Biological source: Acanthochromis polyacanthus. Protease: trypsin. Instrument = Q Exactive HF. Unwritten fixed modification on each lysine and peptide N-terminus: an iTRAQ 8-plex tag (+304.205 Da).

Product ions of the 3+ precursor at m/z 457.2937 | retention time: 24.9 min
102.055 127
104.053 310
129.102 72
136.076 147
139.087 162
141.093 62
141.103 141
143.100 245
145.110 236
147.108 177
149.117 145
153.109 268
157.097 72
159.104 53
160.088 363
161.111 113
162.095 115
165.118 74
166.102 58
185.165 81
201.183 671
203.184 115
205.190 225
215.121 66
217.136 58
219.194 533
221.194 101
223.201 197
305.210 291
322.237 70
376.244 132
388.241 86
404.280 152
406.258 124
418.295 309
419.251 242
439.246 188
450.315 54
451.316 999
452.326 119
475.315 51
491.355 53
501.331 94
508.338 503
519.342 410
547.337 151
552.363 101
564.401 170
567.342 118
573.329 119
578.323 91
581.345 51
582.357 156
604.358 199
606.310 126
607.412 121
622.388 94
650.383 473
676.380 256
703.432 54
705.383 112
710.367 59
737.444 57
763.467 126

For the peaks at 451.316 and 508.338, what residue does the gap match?
Subtraction gives 57.022, which matches the residue mass of glycine (G) (57.021).

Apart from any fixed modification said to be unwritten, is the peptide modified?
No, nothing to report.

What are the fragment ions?
451.316: y1 +K; 508.338: y2 +G; 406.258: b1 +T; 519.342: b2 +L; 650.383: b3 +M; 763.467: b4 +L; 501.331: b2-H2O; 622.388: a3; 104.053: imm(M); 305.210: intact tag

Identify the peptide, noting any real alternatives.
TLMLVGK [confident]

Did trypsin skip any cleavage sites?
Zero.

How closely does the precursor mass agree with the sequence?
Calculated m/z 457.2947 implies an error of -2.3 ppm.